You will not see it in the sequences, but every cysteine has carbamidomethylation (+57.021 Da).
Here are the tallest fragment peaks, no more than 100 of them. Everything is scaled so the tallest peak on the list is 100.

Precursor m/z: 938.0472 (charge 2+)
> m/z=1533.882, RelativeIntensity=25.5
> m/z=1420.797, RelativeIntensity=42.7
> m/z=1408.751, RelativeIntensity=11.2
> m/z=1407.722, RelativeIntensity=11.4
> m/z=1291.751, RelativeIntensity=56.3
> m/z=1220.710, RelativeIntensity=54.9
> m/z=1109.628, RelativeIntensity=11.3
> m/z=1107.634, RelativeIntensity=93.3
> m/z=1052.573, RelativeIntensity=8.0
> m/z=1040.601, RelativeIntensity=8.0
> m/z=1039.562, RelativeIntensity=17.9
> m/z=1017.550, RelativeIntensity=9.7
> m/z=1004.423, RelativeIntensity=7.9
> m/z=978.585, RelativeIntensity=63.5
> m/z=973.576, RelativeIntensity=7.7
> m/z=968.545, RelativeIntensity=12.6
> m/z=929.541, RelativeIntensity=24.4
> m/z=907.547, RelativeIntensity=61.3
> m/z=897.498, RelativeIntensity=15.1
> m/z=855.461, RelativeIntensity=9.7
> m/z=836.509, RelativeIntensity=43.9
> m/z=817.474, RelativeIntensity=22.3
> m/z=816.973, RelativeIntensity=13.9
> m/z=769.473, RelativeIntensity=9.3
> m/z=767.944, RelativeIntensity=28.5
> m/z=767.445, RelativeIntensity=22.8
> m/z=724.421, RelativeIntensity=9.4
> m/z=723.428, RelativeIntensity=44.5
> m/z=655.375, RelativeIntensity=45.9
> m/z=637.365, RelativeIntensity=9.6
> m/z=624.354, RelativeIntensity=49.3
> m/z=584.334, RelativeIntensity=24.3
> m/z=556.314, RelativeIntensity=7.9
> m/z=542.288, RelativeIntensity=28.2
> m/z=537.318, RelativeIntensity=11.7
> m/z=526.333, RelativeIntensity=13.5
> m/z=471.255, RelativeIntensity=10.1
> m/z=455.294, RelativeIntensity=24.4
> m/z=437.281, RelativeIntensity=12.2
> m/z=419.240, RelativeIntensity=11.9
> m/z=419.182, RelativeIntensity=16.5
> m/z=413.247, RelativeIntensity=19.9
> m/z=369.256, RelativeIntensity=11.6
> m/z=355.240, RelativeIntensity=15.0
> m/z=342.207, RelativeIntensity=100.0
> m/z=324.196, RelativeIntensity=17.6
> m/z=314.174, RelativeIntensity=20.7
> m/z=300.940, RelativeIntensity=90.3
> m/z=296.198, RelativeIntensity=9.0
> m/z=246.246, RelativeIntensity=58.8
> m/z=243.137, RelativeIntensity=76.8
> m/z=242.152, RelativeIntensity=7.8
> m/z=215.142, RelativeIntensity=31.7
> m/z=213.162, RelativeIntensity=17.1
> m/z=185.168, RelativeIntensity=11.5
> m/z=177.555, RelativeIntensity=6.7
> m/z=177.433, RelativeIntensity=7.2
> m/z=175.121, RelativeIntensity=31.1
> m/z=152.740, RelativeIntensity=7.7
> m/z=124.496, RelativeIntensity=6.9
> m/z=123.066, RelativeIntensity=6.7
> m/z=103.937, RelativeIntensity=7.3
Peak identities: y1 (175.121) | y4 (537.318) | y5 (624.354) | y6 (723.428) | y7 (836.509) | y8 (907.547) | y9 (978.585) | y10 (1107.634) | y11 (1220.710) | y12 (1291.751) | y13 (1420.797) | y14 (1533.882) | y14++ (767.445) | y15++ (816.973) | b2 (243.137) | b3 (342.207) | b4 (455.294) | b5 (584.334) | b6 (655.375) | b8 (897.498) | b9 (968.545) | b3-H2O (324.196) | b4-H2O (437.281) | b6-H2O (637.365) | a2 (215.142) | p-NH3++ (929.541) | internal IV-CO (185.168) | internal IV (213.162) | internal IEA (314.174) | internal AALV (355.240) | internal VIEA (413.247) | y14++ M+1 (767.944) | y15++ M+1 (817.474)
Peptide candidates:
1. EIVIEALEAALVSAYKR (99%)
Mods: none | Molecular formula: C85H143N21O26 | Monoisotopic mass: 1874.0513 Da | Error: +15.2 ppm | Intensity explained: 73% | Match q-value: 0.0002 | Protein: Transcription termination/antitermination protein NusA (nusA, A0AAW9JU36) | Measured neutral mass: 1874.080 Da | Residues whose order the peaks leave open: E1-I2, A14-K16

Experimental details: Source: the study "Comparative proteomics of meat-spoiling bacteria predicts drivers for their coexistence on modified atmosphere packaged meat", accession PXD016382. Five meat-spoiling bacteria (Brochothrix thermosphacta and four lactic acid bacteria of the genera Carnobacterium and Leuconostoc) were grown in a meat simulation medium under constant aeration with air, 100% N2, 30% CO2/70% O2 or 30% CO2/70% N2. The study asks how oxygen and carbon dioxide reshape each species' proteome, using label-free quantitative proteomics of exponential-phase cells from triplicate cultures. The sample: material: bacterial cells; medium: meat simulation medium; time: exponential growth phase. The protease here was trypsin. Peptides were fragmented with HCD and the spectra were recorded on Q Exactive HF-X.